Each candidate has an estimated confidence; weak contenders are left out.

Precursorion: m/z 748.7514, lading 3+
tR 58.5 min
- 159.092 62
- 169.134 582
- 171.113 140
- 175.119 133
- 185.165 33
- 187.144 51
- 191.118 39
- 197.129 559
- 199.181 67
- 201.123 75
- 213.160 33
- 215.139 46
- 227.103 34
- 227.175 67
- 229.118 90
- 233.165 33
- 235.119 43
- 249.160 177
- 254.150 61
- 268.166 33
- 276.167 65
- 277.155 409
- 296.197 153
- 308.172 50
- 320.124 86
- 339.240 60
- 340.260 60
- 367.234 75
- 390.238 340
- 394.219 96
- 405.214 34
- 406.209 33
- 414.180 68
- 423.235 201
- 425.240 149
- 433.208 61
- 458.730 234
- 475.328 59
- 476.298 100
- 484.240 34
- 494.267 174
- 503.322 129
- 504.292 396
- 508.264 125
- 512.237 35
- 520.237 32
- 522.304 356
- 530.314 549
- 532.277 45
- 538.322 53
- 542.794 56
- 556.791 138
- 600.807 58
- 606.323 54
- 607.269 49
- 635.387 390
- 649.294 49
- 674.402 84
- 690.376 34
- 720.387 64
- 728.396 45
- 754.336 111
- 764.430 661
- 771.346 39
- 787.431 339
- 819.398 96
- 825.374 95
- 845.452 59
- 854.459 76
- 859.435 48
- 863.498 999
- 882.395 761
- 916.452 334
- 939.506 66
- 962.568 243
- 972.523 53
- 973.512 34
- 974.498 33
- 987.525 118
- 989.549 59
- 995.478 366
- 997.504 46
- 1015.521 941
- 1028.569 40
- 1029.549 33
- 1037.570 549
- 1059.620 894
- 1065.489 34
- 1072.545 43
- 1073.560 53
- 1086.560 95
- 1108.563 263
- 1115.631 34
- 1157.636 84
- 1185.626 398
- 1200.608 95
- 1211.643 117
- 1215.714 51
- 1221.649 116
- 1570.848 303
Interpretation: GIPVGIHPEEGVPVVEIVFTR
Confidence in the match: 99%
PTMs: none; Error: +0.4 ppm; Bonds covered: 16 of 20; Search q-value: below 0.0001; Taxon: Cupriavidus necator; Neutral mass: 2243.232 Da
Fragment annotation: 863.50 y(7), 1059.62 y(9), 764.43 y(6), 169.13 PV-28 internal, 197.13 PV internal, 530.31 y(9)^2+, 1037.57 y(19)^2+, 1185.63 b(12), 504.29 y(4)-18, 635.39 y(5), 522.30 y(4), 1570.85 y(14), 962.57 y(8), 423.24 y(3), 296.20 VPV internal, 425.24 PVVE internal, 171.11 b(2), 175.12 y(1), 1086.56 b(11), 229.12 VE internal, 1157.64 a(12), 674.40 b(7), 854.46 y(15)^2+, 367.23 b(4), 201.12 VE-28 internal, 939.51 y(17)^2+, 276.17 y(2), 254.15 PVG internal, 339.24 a(4), 845.45 y(15)-18^2+, 538.32 PVVEI internal, 1215.71 y(11), 308.17 GIH internal, 728.40 y(13)-18^2+, 235.12 HP internal, 1028.57 y(19)-18^2+, 512.24 PEEGV internal, 227.10 PE internal, 268.17 b(3), 213.16 IV internal, 406.21 y(3)-17, 185.17 IV-28 internal

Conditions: The sample analysed here came from Cupriavidus necator H16. The sample: strain: H16 (DSM 428); genome: GCA_000009285.2; material: whole cells; setting: chemostat steady state; medium: minimal medium, ammonium limitation (fructose carbon source); dilution rate: 0.20 per hour. Digestion enzyme: trypsin. How were the spectra acquired? On Q Exactive HF, using HCD.